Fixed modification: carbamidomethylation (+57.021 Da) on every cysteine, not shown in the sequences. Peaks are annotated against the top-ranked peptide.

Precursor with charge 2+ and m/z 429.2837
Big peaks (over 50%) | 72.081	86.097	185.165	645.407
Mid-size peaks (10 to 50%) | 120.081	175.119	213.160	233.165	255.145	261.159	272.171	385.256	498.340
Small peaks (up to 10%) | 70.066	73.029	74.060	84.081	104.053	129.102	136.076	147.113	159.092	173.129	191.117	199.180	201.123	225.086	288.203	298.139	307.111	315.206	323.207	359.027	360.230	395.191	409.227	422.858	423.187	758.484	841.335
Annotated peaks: a2+ 185.165, y5+ 645.407, imm L/I 86.097, imm V 72.081, b2+ 213.160, y4+ 498.340, y3+ 385.256, imm F 120.081, internal LF-CO 233.165, y2+ 272.171, internal LF 261.159, y2-NH3+ 255.145, y1+ 175.119, imm P 70.066, b3+ 360.230, y6+ 758.484, y5++ 323.207
Hits:
1) VLFIIPR - almost certain, 99%
PTMs: none | Formula: C43H72N10O8 | Calculated mass: 856.5535 Da | Precursor mass error: -0.7 ppm | Share of listed intensity explained: 88% | Cleavages seen: 6 of 6 | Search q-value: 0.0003 | Order taken from the database: none

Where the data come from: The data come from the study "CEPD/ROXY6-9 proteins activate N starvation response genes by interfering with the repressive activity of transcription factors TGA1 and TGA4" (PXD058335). In terms of species, the sample is from Arabidopsis thaliana. Conditions of this sample: strain: Col-0; material: root; treatment: biotin 150 µM, 1 h; extract: streptavidin pull-down of biotinylated proteins. Digestion: trypsin. Mass spectrometer: Q Exactive HF. The software merged each recognised isotope cluster into one peak at charge 1.